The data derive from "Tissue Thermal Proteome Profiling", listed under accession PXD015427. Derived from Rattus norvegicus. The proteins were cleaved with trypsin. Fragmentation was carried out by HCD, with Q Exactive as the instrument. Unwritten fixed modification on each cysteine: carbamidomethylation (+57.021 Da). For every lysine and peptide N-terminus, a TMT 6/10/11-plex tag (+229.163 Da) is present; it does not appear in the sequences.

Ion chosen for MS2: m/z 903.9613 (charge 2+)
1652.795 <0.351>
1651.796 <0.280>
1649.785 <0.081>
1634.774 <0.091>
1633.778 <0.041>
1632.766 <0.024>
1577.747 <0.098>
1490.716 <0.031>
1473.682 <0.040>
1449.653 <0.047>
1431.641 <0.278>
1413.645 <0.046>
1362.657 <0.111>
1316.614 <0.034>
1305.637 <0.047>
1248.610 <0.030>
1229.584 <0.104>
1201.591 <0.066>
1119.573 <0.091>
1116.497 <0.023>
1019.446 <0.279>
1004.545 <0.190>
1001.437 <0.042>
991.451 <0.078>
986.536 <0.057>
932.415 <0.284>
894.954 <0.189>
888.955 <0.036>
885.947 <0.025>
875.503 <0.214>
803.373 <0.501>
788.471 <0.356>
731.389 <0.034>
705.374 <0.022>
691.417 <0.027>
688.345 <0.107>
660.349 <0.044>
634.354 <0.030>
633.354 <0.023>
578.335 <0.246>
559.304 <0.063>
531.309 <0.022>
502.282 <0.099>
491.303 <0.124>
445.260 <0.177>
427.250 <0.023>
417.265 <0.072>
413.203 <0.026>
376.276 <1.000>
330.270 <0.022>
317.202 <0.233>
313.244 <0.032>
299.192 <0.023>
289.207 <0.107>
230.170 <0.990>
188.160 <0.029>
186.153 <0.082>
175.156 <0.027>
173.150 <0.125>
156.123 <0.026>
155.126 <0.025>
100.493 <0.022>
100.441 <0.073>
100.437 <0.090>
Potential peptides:
  SQGGEDESPLSDK (high, 99%)
PTMs: only the fixed ones; Formula: C69[13C]8H125N17[15N]2O30; Matched intensity: 78%; Taxon: Rattus norvegicus; Measured neutral mass: 1805.908 Da; Stretches of unproven order: none
Fragment ions: 230.170 is intact tag, 289.207 is a1, 317.202 is b1, 376.276 is y1, 413.203 is int. PLSD, 417.265 is a2, 427.250 is b2-18, 445.260 is b2, 491.303 is y2, 502.282 is b3, 531.309 is a4, 559.304 is b4, 578.335 is y3, 660.349 is a5, 688.345 is b5, 691.417 is y4, 788.471 is y5, 803.373 is b6, 875.503 is y6, 894.954 is precursor-18^2, 932.415 is b7, 986.536 is y7-18, 991.451 is a8, 1001.437 is b8-18, 1004.545 is y7, 1019.446 is b8, 1116.497 is b9, 1119.573 is y8, 1201.591 is a10, 1229.584 is b10, 1248.610 is y9, 1305.637 is y10, 1316.614 is b11, 1362.657 is y11, 1431.641 is b12, 1473.682 is y12-17, 1490.716 is y12